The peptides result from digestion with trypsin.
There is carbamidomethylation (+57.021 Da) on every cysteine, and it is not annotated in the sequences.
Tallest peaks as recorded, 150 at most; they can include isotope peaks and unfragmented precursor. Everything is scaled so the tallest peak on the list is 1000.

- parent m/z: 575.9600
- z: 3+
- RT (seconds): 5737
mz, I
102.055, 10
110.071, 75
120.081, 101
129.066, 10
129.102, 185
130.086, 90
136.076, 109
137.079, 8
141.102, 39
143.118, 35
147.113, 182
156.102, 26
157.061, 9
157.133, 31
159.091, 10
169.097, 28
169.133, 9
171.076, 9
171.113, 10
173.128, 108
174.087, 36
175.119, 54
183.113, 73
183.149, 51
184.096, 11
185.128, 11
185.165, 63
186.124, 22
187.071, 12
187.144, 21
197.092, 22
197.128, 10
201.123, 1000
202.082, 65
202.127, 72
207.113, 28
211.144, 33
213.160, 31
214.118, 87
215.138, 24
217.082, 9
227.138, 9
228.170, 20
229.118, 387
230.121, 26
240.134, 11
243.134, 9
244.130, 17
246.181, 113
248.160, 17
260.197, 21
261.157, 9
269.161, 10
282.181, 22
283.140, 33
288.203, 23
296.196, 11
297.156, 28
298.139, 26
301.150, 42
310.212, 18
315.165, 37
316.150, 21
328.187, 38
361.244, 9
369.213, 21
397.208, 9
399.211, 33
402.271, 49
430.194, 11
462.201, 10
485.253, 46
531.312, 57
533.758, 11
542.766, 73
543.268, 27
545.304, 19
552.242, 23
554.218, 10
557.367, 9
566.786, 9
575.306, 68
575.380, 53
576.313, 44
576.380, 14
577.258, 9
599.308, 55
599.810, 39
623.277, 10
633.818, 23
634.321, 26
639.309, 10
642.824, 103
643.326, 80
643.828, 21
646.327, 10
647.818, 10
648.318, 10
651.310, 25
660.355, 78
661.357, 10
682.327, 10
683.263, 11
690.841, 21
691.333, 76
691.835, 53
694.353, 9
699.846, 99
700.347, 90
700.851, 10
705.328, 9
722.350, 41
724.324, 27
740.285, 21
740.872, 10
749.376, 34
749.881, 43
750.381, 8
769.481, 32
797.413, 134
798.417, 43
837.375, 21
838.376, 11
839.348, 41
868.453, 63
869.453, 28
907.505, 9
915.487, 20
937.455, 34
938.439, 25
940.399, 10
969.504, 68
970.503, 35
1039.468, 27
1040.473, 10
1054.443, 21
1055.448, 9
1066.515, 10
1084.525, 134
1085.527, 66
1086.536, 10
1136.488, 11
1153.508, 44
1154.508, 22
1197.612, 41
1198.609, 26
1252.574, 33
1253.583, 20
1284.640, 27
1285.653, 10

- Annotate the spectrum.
  147.113 y1 +K, 246.181 y2 +V, 173.128 y3(2+) +V, 402.271 y4 +G, 531.312 y5 +E, 660.355 y6 +E, 797.413 y7 +H, 399.211 y7(2+), 868.453 y8 +A, 969.504 y9 +T, 485.253 y9(2+), 1084.525 y10 +D, 542.766 y10(2+), 1197.612 y11 +L, 599.308 y11(2+), 1284.640 y12 +S, 642.824 y12(2+), 699.846 y13(2+) +N, 749.376 y14(2+) +V, 229.118 b2 +DL, 328.187 b3 +V, 1066.515 b10, 533.758 b10(2+), 129.102 y1-18, 130.086 y1-17, 228.170 y2-18, 633.818 y12-18(2+), 690.841 y13-18(2+), 691.333 y13-17(2+), 740.872 y14-17(2+), 201.123 a2, 174.087 internal-NS-28, 185.165 internal-LV-28, 186.124 internal-VN-28, 187.071 internal-EG, 202.082 internal-NS, 213.160 internal-LV, 214.118 internal-VN, 217.082 internal-DT, 283.140 internal-VNS-18, 297.156 internal-NSL-18, 298.139 internal-SLD-18, 301.150 internal-VNS, 315.165 internal-NSL, 316.150 internal-SLD, 430.194 internal-NSLD, 102.055 imm E, 110.071 imm H, 202.127 a2 13C, 230.121 b2 13C, 543.268 y10(2+) 13C, 599.810 y11(2+) 13C, 634.321 y12-18(2+) 13C, 643.326 y12(2+) 13C, 643.828 y12(2+) 13C2, 661.357 y6 13C, 691.835 y13-17(2+) 13C, 700.347 y13(2+) 13C, 700.851 y13(2+) 13C2, 749.881 y14(2+) 13C, 750.381 y14(2+) 13C2, 798.417 y7 13C, 869.453 y8 13C, 970.503 y9 13C, 1085.527 y10 13C, 1086.536 y10 13C2, 1198.609 y11 13C, 1285.653 y12 13C

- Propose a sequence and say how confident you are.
  DLVNSLDTAHEEGVVK, probability 99%

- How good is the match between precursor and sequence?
  The calculated m/z equals 575.9600; accordingly, the error equals 0.0 ppm.

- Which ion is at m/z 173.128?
  The peak at m/z 173.128 is assigned to y3(2+), which represents the last 3 residues (VVK), charge 2+.

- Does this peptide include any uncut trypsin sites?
  No missed sites.